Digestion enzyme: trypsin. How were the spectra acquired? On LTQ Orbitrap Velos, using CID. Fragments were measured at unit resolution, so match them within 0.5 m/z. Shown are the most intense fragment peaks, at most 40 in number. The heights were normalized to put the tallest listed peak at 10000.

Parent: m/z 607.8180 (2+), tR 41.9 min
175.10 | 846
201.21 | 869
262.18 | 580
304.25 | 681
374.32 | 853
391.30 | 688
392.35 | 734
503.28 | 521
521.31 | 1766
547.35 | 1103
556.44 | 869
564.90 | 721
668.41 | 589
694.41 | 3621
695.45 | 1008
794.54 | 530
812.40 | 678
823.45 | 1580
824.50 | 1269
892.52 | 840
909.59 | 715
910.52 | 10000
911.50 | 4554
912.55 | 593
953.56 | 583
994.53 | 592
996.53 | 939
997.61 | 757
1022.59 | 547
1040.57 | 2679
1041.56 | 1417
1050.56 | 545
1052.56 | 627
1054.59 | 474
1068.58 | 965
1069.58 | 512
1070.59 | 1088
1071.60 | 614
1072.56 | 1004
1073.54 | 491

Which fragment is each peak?
175.10 is y1 +R, 547.35 is y5, 694.41 is y6 +F, 823.45 is y7 +E, 392.35 is b1 +[iTRAQ8plex]-S, 521.31 is b2 +E, 668.41 is b3 +F, 812.40 is b5 +GS, 1040.57 is b7 +LD, 503.28 is b2-H2O, 794.54 is b5-H2O, 1022.59 is b7-H2O, 695.45 is y6+i, 1041.56 is b7+i

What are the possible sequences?
[iTRAQ8plex]-SEFGSLDR
Reliability: 99%

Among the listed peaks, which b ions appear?
b1, b2, b3, b5 and b7.

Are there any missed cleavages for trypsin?
Zero missed sites.

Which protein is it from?
MIA SH3 domain ER export factor 3 (Mia3, A0ABK0LMS4, Rattus norvegicus), residues 1768 to 1775.